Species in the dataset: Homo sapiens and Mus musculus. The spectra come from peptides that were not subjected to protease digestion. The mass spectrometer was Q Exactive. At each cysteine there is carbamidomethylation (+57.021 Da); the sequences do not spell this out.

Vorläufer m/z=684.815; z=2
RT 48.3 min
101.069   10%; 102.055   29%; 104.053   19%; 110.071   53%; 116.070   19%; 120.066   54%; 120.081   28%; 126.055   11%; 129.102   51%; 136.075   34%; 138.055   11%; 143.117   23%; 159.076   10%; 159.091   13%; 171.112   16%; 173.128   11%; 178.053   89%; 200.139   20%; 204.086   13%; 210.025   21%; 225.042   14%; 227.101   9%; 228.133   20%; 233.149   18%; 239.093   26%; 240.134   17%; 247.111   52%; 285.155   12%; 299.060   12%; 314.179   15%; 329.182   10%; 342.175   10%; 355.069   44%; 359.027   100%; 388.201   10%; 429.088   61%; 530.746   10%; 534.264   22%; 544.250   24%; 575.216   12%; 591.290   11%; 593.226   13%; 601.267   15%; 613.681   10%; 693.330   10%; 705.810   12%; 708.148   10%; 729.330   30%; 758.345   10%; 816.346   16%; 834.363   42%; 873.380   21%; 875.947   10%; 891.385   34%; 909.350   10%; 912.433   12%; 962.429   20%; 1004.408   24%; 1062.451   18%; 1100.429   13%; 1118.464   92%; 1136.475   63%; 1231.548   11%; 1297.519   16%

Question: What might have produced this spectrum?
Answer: GGLGGGYGGASGMGGIT
Conf.: very strong

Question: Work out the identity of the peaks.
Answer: y1-18 102.055 | immonium M 104.053 | y1 120.066 | immonium Y 136.075 | a3 200.139 | b3 228.133 | y2 233.149 | b4 285.155 | a5 314.179 | y4-18 329.182 | b5 342.175 | b7-18 544.250 | b8-18 601.267 | y8 693.330 | b10-18 729.330 | b11 834.363 | b12-18 873.380 | b12 891.385 | b13-18 1004.408 | b15-18 1118.464 | b15 1136.475 | b16-18 1231.548